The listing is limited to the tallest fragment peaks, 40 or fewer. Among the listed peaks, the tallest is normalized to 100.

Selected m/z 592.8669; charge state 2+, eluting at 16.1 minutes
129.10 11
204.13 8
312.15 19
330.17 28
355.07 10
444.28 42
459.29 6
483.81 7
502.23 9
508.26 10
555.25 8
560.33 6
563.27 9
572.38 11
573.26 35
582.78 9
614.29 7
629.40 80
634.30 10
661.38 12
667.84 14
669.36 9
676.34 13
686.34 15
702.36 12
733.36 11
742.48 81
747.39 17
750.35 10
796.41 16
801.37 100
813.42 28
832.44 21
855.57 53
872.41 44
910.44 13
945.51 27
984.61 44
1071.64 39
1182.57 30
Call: LSELLGKPVTK, firm
Chemical formula: C54H97N13O16
Bonds covered: 7 of 10
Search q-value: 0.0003
Neutral mass: 1183.719 Da
Order taken from the database: P8-K11
Fragment annotation: y7 742.48 | y6 629.40 | y8 855.57 | y9 984.61 | y4 444.28 | y10 1071.64 | b3 330.17 | b3-H2O 312.15 | y5 572.38 | y1-H2O 129.10 | y9-H2O^2 483.81

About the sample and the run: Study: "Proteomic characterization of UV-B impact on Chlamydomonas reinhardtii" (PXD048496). Sample organism: Chlamydomonas reinhardtii. Recorded for this sample: material: cells, membrane-enriched pellet; treatment: control (UV-B blocked); time: 16 h; medium: High Salt Medium. The digestion used trypsin. Instrument for these spectra: Q Exactive HF.